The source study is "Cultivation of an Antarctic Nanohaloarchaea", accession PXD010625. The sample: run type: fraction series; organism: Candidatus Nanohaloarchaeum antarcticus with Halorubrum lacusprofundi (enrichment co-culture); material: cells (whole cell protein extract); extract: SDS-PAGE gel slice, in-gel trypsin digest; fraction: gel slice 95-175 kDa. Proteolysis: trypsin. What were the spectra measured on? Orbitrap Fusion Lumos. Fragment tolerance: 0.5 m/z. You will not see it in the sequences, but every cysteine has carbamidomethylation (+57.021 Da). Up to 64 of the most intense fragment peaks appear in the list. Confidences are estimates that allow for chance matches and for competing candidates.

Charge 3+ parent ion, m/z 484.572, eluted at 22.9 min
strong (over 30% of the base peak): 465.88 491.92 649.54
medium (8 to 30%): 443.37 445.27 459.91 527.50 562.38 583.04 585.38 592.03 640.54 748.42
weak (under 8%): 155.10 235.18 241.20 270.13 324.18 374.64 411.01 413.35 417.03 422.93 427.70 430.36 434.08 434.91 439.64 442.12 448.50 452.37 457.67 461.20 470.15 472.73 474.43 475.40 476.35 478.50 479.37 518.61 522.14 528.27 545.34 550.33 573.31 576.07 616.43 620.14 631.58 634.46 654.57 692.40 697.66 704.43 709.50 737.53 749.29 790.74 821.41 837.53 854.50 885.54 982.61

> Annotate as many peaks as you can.
562.38 y5; 748.42 y6; 885.54 y7; 443.37 y7++; 982.61 y8; 491.92 y8++; 527.50 y9++; 592.03 y10++; 649.54 y11++; 465.88 y12+++; 155.10 b2; 270.13 b3; 470.15 b5; 704.43 b7; 545.34 y5-NH3; 583.04 y10-H2O++; 640.54 y11-H2O++; 459.91 y12-H2O+++ or y12-NH3+++; 749.29 y6 iso1

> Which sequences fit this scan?
GPDEAPHWTTGRK (high, 99%)

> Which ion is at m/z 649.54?
m/z 649.54 is y11++: the last 11 residues (DEAPHWTTGRK), charge 2+.

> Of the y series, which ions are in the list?
y5, y6, y7, y8, y9, y10, y11 and y12.